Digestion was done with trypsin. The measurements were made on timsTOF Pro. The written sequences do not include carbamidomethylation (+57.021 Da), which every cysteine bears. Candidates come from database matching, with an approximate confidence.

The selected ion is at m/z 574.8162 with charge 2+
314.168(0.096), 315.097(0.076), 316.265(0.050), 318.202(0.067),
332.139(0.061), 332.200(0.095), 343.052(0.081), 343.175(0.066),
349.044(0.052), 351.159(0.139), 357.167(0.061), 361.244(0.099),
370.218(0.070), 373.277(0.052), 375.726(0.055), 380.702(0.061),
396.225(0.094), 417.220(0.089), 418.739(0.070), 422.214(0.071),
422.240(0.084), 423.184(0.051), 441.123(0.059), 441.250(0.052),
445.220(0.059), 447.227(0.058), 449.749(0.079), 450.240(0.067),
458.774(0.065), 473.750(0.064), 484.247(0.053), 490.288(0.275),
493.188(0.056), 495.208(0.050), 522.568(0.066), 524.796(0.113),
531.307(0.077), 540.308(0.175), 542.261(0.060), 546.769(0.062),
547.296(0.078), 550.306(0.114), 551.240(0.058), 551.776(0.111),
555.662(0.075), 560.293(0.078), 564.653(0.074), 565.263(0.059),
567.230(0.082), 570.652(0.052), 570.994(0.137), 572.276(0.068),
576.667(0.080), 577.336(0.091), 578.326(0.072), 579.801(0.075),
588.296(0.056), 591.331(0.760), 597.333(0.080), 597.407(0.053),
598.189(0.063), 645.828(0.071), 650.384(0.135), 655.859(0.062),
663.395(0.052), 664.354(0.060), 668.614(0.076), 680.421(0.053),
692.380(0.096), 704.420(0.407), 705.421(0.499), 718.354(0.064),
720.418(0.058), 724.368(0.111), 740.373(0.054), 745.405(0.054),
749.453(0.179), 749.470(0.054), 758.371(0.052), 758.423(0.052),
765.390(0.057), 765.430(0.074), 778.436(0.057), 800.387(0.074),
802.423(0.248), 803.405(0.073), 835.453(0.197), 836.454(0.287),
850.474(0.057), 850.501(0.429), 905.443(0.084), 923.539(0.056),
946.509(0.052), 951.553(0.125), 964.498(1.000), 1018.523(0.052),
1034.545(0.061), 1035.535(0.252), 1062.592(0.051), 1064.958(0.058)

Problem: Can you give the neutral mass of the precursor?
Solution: Neutral mass: 1147.618 Da; formula: (m/z − 1.00728) × 2.

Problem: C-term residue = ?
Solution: Lysine, symbol K.

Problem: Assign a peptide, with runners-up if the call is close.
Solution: LAEMITEITK, probability 0.99

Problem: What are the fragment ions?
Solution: {"964.498": "y8", "591.331": "y5", "704.420": "y6", "490.288": "y4", "1035.535": "y9", "835.453": "y7", "361.244": "y3", "314.168": "b3", "473.750": "y8-H2O 2+", "445.220": "b4", "946.509": "y8-H2O", "1018.523": "y9-NH3"}